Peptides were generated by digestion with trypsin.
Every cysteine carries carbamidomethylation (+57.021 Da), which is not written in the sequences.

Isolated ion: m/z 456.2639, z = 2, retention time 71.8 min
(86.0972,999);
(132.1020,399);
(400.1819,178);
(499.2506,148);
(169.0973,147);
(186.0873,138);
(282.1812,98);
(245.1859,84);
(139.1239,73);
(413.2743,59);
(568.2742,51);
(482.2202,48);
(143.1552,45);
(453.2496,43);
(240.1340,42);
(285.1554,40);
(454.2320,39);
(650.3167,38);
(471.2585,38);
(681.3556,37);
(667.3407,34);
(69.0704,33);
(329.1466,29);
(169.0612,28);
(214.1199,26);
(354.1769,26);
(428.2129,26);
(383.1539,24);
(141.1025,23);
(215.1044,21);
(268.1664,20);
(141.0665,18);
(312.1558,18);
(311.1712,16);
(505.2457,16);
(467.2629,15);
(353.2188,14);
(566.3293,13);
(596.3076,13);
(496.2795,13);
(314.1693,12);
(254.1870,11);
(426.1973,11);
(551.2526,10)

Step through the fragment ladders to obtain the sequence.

Since the precursor at m/z 456.2639 has charge 2+, its neutral mass is 910.513 Da.

y-ion ladder, read starting at the C-terminus, from H2O plus a proton (19.018):
y1 132.1020: +113.0842 = L/I
y2 245.1859: +113.0839 = L/I
y4 413.2743: +168.0884 = a gap that fits A + P (order open)
From the final y ion to the whole peptide (MH+): 498.25 = an unread stretch

Reading the b ions from the N-terminus, with a proton (1.007) as the start:
b2 186.0873: +185.0800 = a gap that fits A + N, or G + Q (order open)
b3 285.1554: +99.0681 = V
b4 400.1819: +115.0265 = D
b5 499.2506: +99.0687 = V
b6 596.3076: +97.0570 = P
b7 667.3407: +71.0331 = A
Mass difference, last b ion to MH+ minus H2O: 226.17 = possibly L/I + L/I

From these steps alone: <185.0800>VDVPALL. Mass does not tell L from I, so L stands for either.

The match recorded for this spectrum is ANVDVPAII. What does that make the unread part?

Gap 185.0800 -> AN (185.080)
Calculated mass 910.512 Da; observed 910.513 Da.

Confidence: 99%
What each peak is:
ion	m/z
y(1) +I	132.1020
y(2) +I	245.1859
y(4) +PA	413.2743
b(2) +AN	186.0873
b(3) +V	285.1554
b(4) +D	400.1819
b(5) +V	499.2506
b(6) +P	596.3076
b(7) +A	667.3407
b(2)-NH3	169.0612
b(4)-NH3	383.1539
b(5)-NH3	482.2202
b(7)-NH3	650.3167
a(5)	471.2585
int. PA-CO	141.1025
int. PA	169.0973
int. NV	214.1199
int. VD	215.1044
int. VPA	268.1664
int. PAI	282.1812
int. DVP	312.1558
int. VDV	314.1693
int. NVD	329.1466
int. NVDV	428.2129
Imm-L/I	86.0972